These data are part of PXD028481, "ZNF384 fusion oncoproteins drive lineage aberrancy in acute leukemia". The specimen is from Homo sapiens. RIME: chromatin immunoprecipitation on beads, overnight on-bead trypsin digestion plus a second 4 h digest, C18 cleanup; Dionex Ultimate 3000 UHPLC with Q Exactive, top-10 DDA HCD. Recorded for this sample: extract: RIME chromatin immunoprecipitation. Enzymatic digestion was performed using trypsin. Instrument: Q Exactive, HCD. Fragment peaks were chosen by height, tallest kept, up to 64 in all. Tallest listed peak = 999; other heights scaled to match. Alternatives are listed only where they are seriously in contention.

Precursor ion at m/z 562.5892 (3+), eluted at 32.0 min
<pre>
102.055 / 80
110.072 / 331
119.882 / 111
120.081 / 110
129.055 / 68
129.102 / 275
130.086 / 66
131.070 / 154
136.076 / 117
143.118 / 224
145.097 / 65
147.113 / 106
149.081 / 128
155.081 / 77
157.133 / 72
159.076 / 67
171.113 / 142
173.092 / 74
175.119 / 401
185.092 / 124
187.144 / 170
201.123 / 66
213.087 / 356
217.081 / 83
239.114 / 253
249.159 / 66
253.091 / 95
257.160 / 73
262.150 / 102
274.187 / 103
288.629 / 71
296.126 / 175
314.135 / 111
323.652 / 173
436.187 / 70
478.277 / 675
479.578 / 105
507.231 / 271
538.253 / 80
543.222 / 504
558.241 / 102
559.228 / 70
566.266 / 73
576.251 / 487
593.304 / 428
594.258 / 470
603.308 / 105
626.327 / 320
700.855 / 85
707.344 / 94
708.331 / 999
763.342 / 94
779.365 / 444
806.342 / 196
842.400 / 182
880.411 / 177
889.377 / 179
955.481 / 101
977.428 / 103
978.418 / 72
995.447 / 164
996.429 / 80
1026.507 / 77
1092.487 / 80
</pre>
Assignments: 175.12 is y1, 274.19 is y2, 478.28 is y4, 593.30 is y5, 708.33 is y6, 779.37 is y7, 880.41 is y8, 995.45 is y9, 1092.49 is y10, 239.11 is b2, 507.23 is b5, 594.26 is b6, 806.34 is b8, 978.42 is b10, 257.16 is y2-NH3, 977.43 is y9-H2O, 576.25 is b6-H2O, 288.63 is b6-H2O^2, 889.38 is b9-H2O, 566.27 is a6, 145.10 is internal TA-CO, 155.08 is internal GP, 159.08 is internal TG, 173.09 is internal TA, 185.09 is internal SP, 213.09 is internal PD, 217.08 is internal DT, 296.13 is internal PDT-H2O, 314.14 is internal PDT, 110.07 is immonium H, 120.08 is immonium F
Peptide: HTGPNSPDTAN(+0.98)DGFVR
Match confidence: 0.99
Chemical formula: C70H104N22O27
Theoretical neutral mass: 1684.7441 Da
Matched intensity: 63%
Backbone bonds with an ion: 11 of 15
Observed mass: 1684.746 Da
Order not shown by the fragments: H1-T2, G3-N5, G13-F14